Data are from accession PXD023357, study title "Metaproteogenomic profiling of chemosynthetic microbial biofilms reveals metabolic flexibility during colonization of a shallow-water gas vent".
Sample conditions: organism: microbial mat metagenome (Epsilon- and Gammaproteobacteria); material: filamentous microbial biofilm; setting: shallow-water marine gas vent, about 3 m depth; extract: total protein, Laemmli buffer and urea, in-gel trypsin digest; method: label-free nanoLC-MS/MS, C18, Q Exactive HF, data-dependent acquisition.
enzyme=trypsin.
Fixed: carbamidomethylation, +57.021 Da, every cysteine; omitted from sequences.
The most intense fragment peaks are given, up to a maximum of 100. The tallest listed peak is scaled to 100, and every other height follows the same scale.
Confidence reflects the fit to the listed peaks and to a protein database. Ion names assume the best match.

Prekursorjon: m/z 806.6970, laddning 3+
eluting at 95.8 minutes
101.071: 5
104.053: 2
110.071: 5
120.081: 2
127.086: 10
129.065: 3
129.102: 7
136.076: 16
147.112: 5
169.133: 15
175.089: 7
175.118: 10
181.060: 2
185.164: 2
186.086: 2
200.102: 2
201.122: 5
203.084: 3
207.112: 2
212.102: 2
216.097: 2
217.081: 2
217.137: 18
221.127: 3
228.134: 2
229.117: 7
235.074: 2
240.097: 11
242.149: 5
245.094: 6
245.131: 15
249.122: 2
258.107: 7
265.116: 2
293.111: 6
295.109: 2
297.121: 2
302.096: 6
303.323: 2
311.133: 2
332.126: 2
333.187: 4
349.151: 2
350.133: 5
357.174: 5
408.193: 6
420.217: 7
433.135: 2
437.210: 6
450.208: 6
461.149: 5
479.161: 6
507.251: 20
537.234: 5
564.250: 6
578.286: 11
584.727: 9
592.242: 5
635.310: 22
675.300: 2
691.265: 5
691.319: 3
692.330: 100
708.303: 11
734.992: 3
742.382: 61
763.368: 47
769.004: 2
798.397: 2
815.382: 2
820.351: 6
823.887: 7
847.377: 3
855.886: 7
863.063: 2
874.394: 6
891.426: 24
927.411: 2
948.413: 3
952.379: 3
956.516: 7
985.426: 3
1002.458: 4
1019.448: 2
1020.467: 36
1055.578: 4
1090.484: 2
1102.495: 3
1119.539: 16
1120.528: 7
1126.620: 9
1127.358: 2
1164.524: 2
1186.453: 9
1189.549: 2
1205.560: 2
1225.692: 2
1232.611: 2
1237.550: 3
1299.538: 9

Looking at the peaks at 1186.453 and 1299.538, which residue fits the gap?
The spacing comes out at 113.085. That corresponds to leucine or isoleucine (L/I), residue mass 113.084.

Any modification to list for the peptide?
Yes, it is modified: oxidation on M8 and oxidation on M10.

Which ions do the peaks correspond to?
| m/z | ion |
|---|---|
| 175.118 | y1 |
| 333.187 | y3 |
| 420.217 | y4 |
| 507.251 | y5 |
| 578.286 | y6 |
| 635.310 | y7 |
| 692.330 | y8 |
| 763.368 | y9 |
| 891.426 | y10 |
| 1020.467 | y11 |
| 1119.539 | y12 |
| 1232.611 | y13 |
| 855.886 | y17^2+ |
| 245.131 | b2 |
| 408.193 | b3 |
| 537.234 | b4 |
| 708.303 | b6 |
| 952.379 | b8 |
| 1186.453 | b10 |
| 1299.538 | b11 |
| 675.300 | y8-NH3 |
| 874.394 | y10-NH3 |
| 437.210 | y10-H2O^2+ |
| 1002.458 | y11-H2O |
| 823.887 | y17-CH4SO^2+ |
| 847.377 | y17-NH3^2+ |
| 691.265 | b6-NH3 |
| 217.137 | a2 |
| 129.065 | internal-AG |
| 186.086 | internal-AGG |
| 200.102 | internal-QA |
| 201.122 | internal-VE-CO |
| 212.102 | internal-NP |
| 216.097 | internal-GAS |
| 229.117 | internal-VE |
| 235.074 | internal-M[+15.9949]S |
| 240.097 | internal-EQ-H2O |
| 245.094 | internal-PM[+15.9949] |
| 258.107 | internal-EQ |
| 265.116 | internal-YE-CO |
| 293.111 | internal-YE |
| 295.109 | internal-MY |
| 332.126 | internal-PM[+15.9949]S |
| 350.133 | internal-YEG |
| 357.174 | internal-VEQ |
| 479.161 | internal-PM[+15.9949]SM[+15.9949] |
| 592.242 | internal-PM[+15.9949]SM[+15.9949]I |
| 101.071 | imm Q |
| 104.053 | imm M |
| 136.076 | imm Y |

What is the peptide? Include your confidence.
LMYEGNPM[+15.9949]SM[+15.9949]IVEQAGGASSTGR [99%]

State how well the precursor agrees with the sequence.
The error is +1.3 ppm, given a calculated m/z of 806.6960.